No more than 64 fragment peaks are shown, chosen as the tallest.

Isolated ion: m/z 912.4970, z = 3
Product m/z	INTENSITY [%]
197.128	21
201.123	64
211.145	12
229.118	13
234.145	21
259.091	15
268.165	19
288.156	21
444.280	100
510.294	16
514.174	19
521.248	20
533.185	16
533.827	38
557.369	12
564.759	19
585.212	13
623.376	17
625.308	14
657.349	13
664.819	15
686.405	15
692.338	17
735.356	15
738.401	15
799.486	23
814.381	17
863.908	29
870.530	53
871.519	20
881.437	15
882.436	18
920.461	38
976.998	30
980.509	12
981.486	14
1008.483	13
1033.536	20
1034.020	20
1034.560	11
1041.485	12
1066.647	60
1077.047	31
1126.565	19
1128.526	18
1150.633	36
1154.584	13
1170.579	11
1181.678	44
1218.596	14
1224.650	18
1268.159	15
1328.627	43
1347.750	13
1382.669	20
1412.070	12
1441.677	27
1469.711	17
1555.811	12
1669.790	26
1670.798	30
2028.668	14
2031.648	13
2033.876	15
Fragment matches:
b2	201.123
y2	234.145
int. PVA	268.165
b3	288.156
y4	444.280
int. PVALE	510.294
y10++	533.827
y5	557.369
int. PVALEI	623.376
b12++	664.819
y6	686.405
y7	799.486
y8	870.530
y10	1066.647
b10	1126.565
y11	1181.678
y22++	1224.650
y23++	1268.159
b12	1328.627
Call: SLSPDEERLVSDIIDPVALEIPLSK (0.99)
Formula: C121H203N29O42 | Error: +1.9 ppm | Explained intensity: 43% | Bond coverage: 12 of 24 | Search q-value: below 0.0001 | Protein match: Telomere-associated protein RIF1 (RIF1, Q5UIP0) | Position in protein: 2391-2415 | Taxon: Homo sapiens | Order not shown by the fragments: S1-L2, P4-V10, S11-D12, P16-V17, P22-L23, S24-K25

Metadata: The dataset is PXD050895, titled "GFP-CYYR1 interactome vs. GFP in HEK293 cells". The sample is from Homo sapiens. GFP-Trap pull-down from transfected HEK293 lysates, on-bead trypsin/LysC digestion, C18 StageTip desalting; nanoLC (50 cm C18, 91 min gradient) on Q Exactive HF-X, data-dependent top-20 HCD, label-free quantification. The sample: strain: HEK293; material: cell lysate; extract: GFP-Trap affinity pull-down. Proteolytic enzyme: trypsin. Acquisition details: instrument Q Exactive HF-X, fragmentation HCD.